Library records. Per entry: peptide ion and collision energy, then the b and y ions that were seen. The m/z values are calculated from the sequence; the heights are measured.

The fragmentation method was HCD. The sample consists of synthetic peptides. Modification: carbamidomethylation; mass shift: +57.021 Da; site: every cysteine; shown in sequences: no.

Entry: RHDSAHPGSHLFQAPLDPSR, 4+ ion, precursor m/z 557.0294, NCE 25
1030.532,"4" "y9"
883.463,"13" "y8"
771.371,"54" "b14^2+"
761.394,"23" "y14^2+"
755.405,"29" "y7"
735.853,"31" "b13^2+"
704.322,"15" "b6"
684.367,"96" "y6"
671.824,"35" "b12^2+"
622.971,"15" "b17^3+"
606.308,"2" "y17^3+"
598.289,"38" "b11^2+"
587.315,"10" "y5"
567.263,"8" "b5"
546.934,"4" "b15^3+"
541.747,"31" "b10^2+"
515.769,"4" "y9^2+"
514.583,"85" "b14^3+"
507.932,"4" "y14^3+"
490.904,"100" "b13^3+"
474.231,"13" "y4"
448.218,"15" "b12^3+"
442.235,"4" "y8^2+"
409.194,"6" "b3"
399.195,"12" "b11^3+"
378.206,"8" "y7^2+"
361.501,"6" "b10^3+"
359.204,"46" "y3"
352.665,"17" "b6^2+"
342.687,"58" "y6^2+"
175.119,"2" "y1"

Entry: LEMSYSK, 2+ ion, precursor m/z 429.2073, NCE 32
744.323,"57" "y6"
615.281,"100" "y5"
484.240,"46" "y4"
397.208,"36" "y3"
243.134,"62" "b2"
234.145,"78" "y2"
147.113,"46" "y1"

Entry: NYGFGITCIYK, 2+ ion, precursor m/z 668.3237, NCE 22
1221.597,"1" "y10"
1189.535,"1" "b10"
1058.534,"100" "y9"
1026.471,"2" "b9"
1001.512,"22" "y8"
854.444,"58" "y7"
797.423,"8" "y6"
753.357,"2" "b7"
684.339,"25" "y5"
652.309,"5" "b6"
611.302,"14" "y10^2+"
583.291,"6" "y4"
539.225,"4" "b5"
529.771,"2" "y9^2+"
501.260,"3" "y8^2+"
482.203,"12" "b4"
423.260,"2" "y3"
335.135,"31" "b3"
310.176,"7" "y2"
278.114,"61" "b2"
147.113,"4" "y1"

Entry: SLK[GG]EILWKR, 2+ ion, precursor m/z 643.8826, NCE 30
1086.642,"46" "y7"
984.551,"6" "b7"
844.504,"94" "y6"
798.472,"10" "b6"
715.461,"51" "y5"
685.388,"12" "b5"
602.377,"47" "y4"
600.367,"15" "y8^2+"
572.304,"12" "b4"
543.825,"100" "y7^2+"
489.293,"45" "y3"
443.261,"45" "b3"
303.214,"21" "y2"
201.123,"13" "b2"
175.119,"38" "y1"

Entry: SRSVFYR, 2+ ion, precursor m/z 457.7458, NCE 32
740.373,"28" "b6"
671.351,"100" "y5"
584.319,"24" "y4"
577.309,"70" "b5"
485.251,"35" "y3"
430.241,"24" "b4"
414.230,"9" "y6^2+"
338.182,"11" "y2"
331.172,"6" "b3"
289.158,"2" "b5^2+"
244.140,"14" "b2"
175.119,"71" "y1"